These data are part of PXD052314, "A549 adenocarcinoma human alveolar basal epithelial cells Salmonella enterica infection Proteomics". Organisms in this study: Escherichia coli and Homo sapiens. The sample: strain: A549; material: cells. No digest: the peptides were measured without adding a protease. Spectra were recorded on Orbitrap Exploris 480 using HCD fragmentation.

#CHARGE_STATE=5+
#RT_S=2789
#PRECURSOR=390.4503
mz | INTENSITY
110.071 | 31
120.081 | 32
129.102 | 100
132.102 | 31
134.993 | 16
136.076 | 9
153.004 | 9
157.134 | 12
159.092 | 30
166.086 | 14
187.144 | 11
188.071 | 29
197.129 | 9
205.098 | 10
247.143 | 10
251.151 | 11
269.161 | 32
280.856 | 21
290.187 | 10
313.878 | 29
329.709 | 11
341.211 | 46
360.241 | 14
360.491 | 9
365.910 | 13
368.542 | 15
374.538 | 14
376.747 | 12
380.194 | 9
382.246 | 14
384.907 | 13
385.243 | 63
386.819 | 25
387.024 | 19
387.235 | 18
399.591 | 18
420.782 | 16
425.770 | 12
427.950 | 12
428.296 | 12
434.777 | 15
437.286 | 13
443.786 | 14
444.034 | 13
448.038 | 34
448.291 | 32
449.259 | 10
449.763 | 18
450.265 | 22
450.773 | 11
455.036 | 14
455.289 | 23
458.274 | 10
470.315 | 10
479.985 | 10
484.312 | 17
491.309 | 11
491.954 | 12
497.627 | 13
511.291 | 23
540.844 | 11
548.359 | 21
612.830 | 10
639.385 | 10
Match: GRSRLAKVVKTLKEIHL (confident, 99%)
Formula: C87H158N28O22
Precursor error: +2.3 ppm
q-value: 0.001
Organism: Homo sapiens
Matched peaks:
385.24: b7^2
269.16: y2
110.07: imm. H
132.10: y1
511.29: y4
548.36: b10^2
399.59: b11^3
484.31: b9^2
434.78: b8^2
382.25: y3
365.91: b10^3
437.29: b12^3
425.77: b8-H2O^2
540.84: y9^2
251.15: y2-H2O
491.31: y8^2
290.19: b8^3
247.14: y4-H2O^2
639.39: y5
479.99: b13^3
380.19: int(EIH)